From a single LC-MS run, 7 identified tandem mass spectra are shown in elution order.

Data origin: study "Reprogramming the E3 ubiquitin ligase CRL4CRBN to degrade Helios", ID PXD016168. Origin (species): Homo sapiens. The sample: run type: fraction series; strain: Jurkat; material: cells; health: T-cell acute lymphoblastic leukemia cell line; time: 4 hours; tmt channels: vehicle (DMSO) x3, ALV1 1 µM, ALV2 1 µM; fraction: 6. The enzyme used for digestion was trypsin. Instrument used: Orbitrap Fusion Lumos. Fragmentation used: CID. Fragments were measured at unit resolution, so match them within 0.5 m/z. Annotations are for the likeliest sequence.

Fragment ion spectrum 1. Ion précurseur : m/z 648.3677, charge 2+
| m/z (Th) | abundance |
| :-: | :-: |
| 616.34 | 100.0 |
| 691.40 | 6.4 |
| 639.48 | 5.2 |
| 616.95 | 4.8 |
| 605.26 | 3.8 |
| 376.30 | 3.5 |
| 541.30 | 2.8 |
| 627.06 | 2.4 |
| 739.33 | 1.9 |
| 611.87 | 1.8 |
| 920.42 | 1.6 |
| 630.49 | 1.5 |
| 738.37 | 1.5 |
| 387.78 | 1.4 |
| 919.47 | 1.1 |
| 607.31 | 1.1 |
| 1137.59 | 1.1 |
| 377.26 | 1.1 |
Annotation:
  376.30 y1
  691.40 y4
  605.26 b3
  920.42 b6
  639.48 precursor-H2O++
Best hit: [TMT6plex]-M[Oxidation]LDSVEK[TMT6plex] (highly likely)
Elemental formula: C50[13C]8H100N10[15N]2O18S | Theoretical neutral mass: 1294.7208 Da | Backbone bonds with an ion: 2 of 6 | Protein: Nck-associated protein 1-like (NCKAP1L, P55160)

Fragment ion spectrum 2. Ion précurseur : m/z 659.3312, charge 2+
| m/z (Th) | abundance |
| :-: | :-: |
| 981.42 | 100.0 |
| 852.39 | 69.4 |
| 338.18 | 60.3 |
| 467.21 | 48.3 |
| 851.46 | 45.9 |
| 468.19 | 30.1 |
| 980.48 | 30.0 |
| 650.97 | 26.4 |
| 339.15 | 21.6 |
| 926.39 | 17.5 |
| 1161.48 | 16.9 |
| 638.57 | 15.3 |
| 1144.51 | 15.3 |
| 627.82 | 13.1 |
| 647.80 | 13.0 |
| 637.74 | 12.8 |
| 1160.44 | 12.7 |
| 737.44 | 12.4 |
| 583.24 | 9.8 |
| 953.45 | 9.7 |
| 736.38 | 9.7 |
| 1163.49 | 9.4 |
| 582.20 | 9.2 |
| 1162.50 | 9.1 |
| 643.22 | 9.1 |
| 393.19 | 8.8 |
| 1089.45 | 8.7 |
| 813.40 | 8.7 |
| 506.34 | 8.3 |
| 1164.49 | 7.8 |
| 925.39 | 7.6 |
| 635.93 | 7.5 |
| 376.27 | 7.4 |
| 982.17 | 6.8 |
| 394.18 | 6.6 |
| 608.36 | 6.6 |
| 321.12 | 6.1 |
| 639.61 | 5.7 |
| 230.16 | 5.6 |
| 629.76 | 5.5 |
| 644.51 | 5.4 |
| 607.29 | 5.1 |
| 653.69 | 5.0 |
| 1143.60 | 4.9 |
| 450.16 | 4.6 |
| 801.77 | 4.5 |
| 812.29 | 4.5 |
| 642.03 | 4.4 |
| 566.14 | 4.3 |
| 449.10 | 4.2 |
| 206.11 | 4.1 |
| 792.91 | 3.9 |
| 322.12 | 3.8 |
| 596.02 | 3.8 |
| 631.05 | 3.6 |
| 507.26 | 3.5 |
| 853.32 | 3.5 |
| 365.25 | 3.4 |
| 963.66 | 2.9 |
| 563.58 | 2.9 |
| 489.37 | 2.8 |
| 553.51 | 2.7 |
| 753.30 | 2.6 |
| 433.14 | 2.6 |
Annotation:
  338.18 y2
  467.21 y3
  582.20 y4
  812.29 y6
  925.39 y7
  393.19 b1
  506.34 b2
  607.29 b3
  736.38 b4
  851.46 b5
  980.48 b6
  1143.60 b7
  321.12 y2-NH3
  450.16 y3-NH3
  365.25 a1
  507.26 b2 iso1
Best hit: [TMT6plex]-YLTEDEYR (almost certain)
Elemental formula: C56[13C]4H89N12[15N]O20 | Theoretical neutral mass: 1316.6451 Da | Backbone bonds with an ion: 7 of 7 | Protein: Nuclear envelope integral membrane protein 2 (NEMP2, A6NFY4)

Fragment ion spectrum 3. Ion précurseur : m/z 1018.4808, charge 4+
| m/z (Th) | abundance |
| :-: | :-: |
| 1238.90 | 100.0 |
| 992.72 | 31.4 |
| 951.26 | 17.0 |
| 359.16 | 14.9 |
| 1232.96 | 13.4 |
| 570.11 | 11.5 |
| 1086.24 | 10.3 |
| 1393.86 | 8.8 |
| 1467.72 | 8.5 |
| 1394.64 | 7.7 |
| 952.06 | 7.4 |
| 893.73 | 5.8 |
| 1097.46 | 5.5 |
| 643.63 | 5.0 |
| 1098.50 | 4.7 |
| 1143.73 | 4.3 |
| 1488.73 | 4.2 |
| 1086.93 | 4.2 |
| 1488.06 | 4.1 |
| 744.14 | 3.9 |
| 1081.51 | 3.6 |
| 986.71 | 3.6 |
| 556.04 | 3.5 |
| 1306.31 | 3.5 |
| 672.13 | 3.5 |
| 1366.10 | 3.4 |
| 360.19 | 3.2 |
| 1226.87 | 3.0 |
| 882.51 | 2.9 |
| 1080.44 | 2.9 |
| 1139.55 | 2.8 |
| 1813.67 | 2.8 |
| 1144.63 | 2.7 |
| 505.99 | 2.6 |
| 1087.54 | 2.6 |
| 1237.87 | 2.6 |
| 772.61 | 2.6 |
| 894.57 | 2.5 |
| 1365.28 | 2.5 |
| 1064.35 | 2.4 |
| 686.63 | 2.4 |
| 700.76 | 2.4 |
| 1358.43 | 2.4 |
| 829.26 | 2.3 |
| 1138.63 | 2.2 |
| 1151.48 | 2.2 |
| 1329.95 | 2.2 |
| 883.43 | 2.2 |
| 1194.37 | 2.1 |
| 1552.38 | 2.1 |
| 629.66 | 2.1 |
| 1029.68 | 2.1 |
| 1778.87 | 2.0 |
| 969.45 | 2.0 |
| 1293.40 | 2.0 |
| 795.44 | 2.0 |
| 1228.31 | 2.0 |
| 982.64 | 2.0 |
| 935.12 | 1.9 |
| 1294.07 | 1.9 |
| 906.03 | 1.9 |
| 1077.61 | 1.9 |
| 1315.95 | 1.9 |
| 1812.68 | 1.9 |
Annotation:
  359.16 y3
  795.44 y7
  969.45 y9
  1097.46 y10
  1086.24 y21++
  1143.73 y22++
  1365.28 y27++
  1393.86 y28++
  505.99 b9++
  1138.63 b10
  570.11 b10++
  744.14 b14++
  772.61 b15++
  1329.95 b25++
  1358.43 b26++
  1488.06 b29++
  1080.44 y10-NH3
  1813.67 y18-NH3
  360.19 y3 iso1
  1098.50 y10 iso1
Best hit: [TMT6plex]-GRPASLAGAQFGGSGLEDRPSSGSWGSGDQSSSSFDPSR (almost certain)
Elemental formula: C167[13C]4H261N52[15N]O63 | Theoretical neutral mass: 4069.8953 Da | Backbone bonds with an ion: 14 of 38 | Protein: Transcription factor E2-alpha (TCF3, P15923)

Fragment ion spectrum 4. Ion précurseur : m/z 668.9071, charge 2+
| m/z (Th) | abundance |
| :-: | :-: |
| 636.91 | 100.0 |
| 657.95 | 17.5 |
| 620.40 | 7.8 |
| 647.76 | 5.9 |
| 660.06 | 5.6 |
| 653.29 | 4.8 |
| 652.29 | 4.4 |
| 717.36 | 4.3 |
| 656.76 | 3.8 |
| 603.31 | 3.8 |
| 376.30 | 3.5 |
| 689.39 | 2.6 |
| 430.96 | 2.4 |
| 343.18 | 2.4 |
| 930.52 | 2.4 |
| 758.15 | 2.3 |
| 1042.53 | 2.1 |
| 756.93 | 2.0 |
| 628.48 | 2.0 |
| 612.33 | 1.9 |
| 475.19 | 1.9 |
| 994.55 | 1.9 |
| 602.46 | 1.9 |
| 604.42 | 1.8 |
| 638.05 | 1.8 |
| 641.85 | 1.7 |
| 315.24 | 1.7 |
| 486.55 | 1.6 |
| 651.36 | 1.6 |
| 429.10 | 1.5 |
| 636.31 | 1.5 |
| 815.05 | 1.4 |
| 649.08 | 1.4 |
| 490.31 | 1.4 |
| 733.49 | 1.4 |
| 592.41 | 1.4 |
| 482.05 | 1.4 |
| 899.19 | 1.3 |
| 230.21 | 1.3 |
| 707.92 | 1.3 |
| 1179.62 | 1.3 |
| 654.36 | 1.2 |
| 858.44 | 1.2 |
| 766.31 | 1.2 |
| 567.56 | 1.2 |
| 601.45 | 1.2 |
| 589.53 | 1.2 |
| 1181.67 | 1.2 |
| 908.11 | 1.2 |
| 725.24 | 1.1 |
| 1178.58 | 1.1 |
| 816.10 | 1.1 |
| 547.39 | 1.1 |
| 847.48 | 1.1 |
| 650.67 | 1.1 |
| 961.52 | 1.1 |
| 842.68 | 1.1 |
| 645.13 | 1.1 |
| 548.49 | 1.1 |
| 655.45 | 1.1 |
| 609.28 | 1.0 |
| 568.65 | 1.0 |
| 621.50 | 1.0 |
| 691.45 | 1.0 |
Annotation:
  376.30 y1
  620.40 y3
  343.18 b1
  717.36 b4
  603.31 y3-NH3
  689.39 a4
  660.06 precursor-H2O++
  621.50 y3 iso1
Best hit: [TMT6plex]-IM[Oxidation]NLPFK[TMT6plex] (highly likely)
Elemental formula: C57[13C]8H107N11[15N]2O14S | Theoretical neutral mass: 1335.7990 Da | Backbone bonds with an ion: 3 of 6 | Protein: RNA-binding protein 12B (RBM12B, Q8IXT5)

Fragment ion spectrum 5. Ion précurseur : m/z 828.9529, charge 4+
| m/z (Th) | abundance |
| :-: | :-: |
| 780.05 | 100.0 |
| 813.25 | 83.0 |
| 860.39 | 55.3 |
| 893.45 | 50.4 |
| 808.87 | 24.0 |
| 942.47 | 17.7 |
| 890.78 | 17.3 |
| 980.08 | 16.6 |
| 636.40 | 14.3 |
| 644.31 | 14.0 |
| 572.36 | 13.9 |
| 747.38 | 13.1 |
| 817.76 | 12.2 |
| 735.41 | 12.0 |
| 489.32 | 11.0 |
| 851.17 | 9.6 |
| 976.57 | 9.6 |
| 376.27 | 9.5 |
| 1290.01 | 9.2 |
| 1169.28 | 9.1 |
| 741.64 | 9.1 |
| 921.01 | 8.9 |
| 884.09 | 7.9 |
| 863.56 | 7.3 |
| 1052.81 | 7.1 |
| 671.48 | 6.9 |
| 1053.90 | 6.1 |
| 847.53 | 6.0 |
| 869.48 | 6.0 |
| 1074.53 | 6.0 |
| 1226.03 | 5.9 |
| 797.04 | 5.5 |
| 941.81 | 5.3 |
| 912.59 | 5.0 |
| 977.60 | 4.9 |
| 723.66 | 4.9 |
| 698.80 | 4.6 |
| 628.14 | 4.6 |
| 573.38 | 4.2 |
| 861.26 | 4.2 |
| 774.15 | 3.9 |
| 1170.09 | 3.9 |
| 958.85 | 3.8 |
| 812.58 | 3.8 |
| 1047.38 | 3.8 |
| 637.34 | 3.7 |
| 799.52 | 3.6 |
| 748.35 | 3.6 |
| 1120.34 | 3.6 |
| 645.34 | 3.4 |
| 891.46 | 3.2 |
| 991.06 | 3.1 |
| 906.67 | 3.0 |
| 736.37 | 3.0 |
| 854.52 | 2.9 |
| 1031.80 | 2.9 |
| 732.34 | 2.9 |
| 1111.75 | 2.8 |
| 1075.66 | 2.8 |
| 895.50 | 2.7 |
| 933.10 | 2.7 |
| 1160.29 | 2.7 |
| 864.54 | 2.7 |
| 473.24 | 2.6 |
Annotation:
  376.27 y1
  489.32 y2
  636.40 y3
  735.41 y4
  863.56 y5
  976.57 y6
  890.78 y21+++
  644.31 b4
  812.58 b13++
  991.06 b16++
  741.64 b18+++
  1169.28 b19++
  780.05 b19+++
  817.76 b20+++
  1290.01 b21++
  860.39 b21+++
  893.45 b22+++
  942.47 b23+++
  1074.53 y7-NH3
  637.34 y3 iso1
  645.34 b4 iso1
  736.37 y4 iso1
  864.54 y5 iso1
  977.60 y6 iso1
  1075.66 y7-NH3 iso1
Best hit: [TMT6plex]-EVADEVTRPRPSGEEVLQDIQVM[Oxidation]LK[TMT6plex] (almost certain)
Elemental formula: C137[13C]8H244N36[15N]2O47S | Theoretical neutral mass: 3311.7801 Da | Backbone bonds with an ion: 10 of 24 | Protein: DNA replication licensing factor MCM5 (MCM5, P33992)

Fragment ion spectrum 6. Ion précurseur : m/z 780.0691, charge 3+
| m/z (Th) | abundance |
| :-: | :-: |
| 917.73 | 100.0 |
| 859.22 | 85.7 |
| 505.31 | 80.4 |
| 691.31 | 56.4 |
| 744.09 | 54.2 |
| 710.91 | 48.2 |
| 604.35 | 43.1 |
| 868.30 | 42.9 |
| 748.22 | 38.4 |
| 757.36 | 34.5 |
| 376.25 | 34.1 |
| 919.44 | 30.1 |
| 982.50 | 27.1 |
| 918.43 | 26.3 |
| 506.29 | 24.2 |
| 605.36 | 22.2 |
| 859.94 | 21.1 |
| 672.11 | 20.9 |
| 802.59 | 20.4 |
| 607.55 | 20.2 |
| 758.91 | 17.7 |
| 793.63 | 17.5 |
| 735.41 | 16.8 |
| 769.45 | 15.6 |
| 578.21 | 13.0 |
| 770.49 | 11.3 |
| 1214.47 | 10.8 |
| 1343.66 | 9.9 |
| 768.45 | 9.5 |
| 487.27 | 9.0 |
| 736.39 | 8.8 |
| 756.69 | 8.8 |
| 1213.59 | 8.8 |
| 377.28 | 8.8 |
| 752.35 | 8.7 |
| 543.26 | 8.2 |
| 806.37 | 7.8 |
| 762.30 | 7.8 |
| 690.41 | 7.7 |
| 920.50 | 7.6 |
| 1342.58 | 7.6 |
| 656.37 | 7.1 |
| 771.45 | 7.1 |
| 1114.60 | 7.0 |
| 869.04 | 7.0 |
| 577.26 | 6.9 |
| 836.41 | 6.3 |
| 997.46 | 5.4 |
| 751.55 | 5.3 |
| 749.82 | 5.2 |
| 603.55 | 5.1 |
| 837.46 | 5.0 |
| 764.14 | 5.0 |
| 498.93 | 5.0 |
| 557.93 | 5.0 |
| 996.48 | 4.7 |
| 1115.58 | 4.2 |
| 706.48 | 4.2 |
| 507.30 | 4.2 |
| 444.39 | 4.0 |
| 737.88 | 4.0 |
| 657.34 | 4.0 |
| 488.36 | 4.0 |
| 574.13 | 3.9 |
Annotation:
  376.25 y1
  505.31 y2
  604.35 y3
  735.41 y4
  836.41 y5
  996.48 y6
  498.93 y6++
  997.46 y15++
  444.39 b2
  543.26 b3
  656.37 b4
  769.45 b5
  1114.60 b8
  557.93 b8++
  1213.59 b9
  607.55 b9++
  1342.58 b10
  672.11 b10++
  752.35 b11++
  802.59 b12++
  868.30 b13++
  917.73 b14++
  487.27 y2-H2O
  751.55 b5-H2O
  793.63 b12-H2O++
  859.22 b13-H2O++
  377.28 y1 iso1
  506.29 y2 iso1
  605.36 y3 iso1
  657.34 b4 iso1
  736.39 y4 iso1
  1115.58 b8 iso1
Best hit: [TMT6plex]-DVVLIDDDVEC[Carbamidomethyl]TMVEK[TMT6plex] (almost certain)
Elemental formula: C94[13C]8H170N20[15N]2O35S2 | Theoretical neutral mass: 2337.1849 Da | Backbone bonds with an ion: 13 of 15 | Protein: Protein kinase C delta type (PRKCD, Q05655)

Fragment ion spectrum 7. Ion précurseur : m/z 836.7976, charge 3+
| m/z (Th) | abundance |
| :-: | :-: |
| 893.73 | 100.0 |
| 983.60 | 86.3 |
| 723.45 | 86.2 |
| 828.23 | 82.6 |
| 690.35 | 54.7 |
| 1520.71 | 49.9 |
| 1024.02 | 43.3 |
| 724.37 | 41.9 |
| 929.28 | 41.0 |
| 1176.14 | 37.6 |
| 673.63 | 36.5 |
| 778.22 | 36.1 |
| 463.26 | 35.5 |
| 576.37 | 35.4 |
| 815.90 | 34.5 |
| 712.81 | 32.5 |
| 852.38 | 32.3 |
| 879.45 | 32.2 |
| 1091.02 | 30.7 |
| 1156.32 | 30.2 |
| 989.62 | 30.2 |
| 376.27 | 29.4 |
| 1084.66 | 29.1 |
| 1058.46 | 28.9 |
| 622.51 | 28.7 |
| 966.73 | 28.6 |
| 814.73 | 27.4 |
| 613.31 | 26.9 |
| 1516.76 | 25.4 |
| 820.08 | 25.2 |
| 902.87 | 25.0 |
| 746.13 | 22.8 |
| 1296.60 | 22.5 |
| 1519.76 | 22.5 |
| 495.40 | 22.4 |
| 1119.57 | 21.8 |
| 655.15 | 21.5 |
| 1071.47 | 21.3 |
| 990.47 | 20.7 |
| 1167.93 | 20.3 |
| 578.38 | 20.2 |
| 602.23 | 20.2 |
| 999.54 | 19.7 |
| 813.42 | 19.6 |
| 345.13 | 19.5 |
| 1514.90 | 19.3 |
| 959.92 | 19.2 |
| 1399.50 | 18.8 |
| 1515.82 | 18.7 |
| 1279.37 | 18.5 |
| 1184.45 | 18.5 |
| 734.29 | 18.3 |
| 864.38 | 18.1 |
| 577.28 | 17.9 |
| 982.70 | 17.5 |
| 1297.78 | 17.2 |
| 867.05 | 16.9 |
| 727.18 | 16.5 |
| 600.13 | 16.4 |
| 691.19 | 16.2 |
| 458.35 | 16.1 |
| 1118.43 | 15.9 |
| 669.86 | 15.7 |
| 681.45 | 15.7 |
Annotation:
  376.27 y1
  463.26 y2
  576.37 y3
  723.45 y4
  852.38 y5
  989.62 y6
  495.40 y6++
  1118.43 y7
  734.29 y10++
  1091.02 y17++
  929.28 b7
  622.51 b10++
  1519.76 b12
  893.73 b14++
  1024.02 b16++
  613.31 b10-H2O++
  820.08 b13-H2O++
  577.28 y3 iso1
  724.37 y4 iso1
  990.47 y6 iso1
Best hit: [TMT6plex]-VGLTSEILNSFEHEFLSK[TMT6plex] (almost certain)
Elemental formula: C109[13C]8H184N24[15N]2O34 | Theoretical neutral mass: 2507.3677 Da | Backbone bonds with an ion: 11 of 17 | Protein: DNA polymerase alpha subunit B (POLA2, Q14181)